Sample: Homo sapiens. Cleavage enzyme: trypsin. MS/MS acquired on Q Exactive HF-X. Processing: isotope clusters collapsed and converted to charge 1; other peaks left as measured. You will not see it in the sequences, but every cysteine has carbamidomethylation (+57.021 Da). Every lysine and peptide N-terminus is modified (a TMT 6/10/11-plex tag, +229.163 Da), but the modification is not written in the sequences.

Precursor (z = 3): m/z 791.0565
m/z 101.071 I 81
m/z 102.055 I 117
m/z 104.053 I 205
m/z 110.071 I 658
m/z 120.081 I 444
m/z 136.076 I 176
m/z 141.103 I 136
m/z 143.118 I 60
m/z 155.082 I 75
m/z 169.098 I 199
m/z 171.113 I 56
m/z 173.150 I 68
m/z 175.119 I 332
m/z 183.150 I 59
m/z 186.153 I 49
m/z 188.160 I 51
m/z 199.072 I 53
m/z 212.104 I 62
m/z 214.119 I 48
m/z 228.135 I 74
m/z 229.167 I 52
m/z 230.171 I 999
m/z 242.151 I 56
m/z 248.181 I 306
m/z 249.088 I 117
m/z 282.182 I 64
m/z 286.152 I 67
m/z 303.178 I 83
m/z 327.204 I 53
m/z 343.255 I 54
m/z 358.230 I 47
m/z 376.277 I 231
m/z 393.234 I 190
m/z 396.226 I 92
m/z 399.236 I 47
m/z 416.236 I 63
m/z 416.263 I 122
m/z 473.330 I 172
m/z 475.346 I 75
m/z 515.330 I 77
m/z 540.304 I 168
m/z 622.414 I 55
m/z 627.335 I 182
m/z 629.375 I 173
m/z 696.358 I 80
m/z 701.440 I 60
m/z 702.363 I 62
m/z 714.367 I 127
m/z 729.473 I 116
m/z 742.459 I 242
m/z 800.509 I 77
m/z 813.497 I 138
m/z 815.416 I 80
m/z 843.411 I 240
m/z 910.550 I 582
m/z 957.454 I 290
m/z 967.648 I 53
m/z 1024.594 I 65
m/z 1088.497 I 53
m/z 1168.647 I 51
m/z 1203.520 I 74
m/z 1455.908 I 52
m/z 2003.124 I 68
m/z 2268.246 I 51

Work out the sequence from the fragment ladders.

Neutral precursor mass: 2370.148 Da, from m/z 791.0565 at charge 3+.

Stepping through the y ions from the C-terminus, beginning from water plus a proton (19.018):
y1 175.119: +156.101 = R
y2 303.178: +128.059 = Q
y3 416.263: +113.085 = L/I
y4 515.330: +99.067 = V
y5 629.375: +114.045 = N
y6 742.459: +113.084 = L/I
y7 813.497: +71.038 = A
y8 910.550: +97.053 = P
y9 1024.594: +114.044 = N
y11 1168.647: +144.053 = maybe G + S; order not shown
From the final y ion to the whole peptide (MH+): 1202.51 = a gap that this step does not resolve

b series | from N-terminus | start H+ (1.007):
b1 393.234: +392.227 = Y with the terminal +229.16
b2 540.304: +147.070 = F
b3 627.335: +87.031 = S
b4 714.367: +87.032 = S
b5 843.411: +129.044 = E
b6 957.454: +114.043 = N
b7 1088.497: +131.043 = M
b8 1203.520: +115.023 = D

From these steps alone: YFSSENMD[144.053]NPALNVLQR. L stands for leucine or isoleucine, which have the same mass.

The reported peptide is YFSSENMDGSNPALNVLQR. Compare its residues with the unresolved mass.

Gap 144.053 -> GS (144.053)
The peptide's calculated mass is 2370.148 Da.

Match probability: 0.99
Identified fragments: {"175.119": "y1", "303.178": "y2", "416.263": "y3", "515.330": "y4", "629.375": "y5", "742.459": "y6", "813.497": "y7", "910.550": "y8", "1024.594": "y9", "1168.647": "y11", "393.234": "b1", "540.304": "b2", "627.335": "b3", "714.367": "b4", "843.411": "b5", "957.454": "b6", "1088.497": "b7", "1203.520": "b8", "286.152": "y2-NH3", "399.236": "y3-NH3", "696.358": "b4-H2O", "815.416": "a5", "141.103": "internal-PA-CO", "169.098": "internal-PA", "212.104": "internal-NP", "214.119": "internal-NV", "228.135": "internal-LN", "242.151": "internal-LQ", "282.182": "internal-PAL", "327.204": "internal-LNV", "396.226": "internal-NPAL", "101.071": "immonium Q", "102.055": "immonium E", "104.053": "immonium M", "120.081": "immonium F", "136.076": "immonium Y", "230.171": "whole tag"}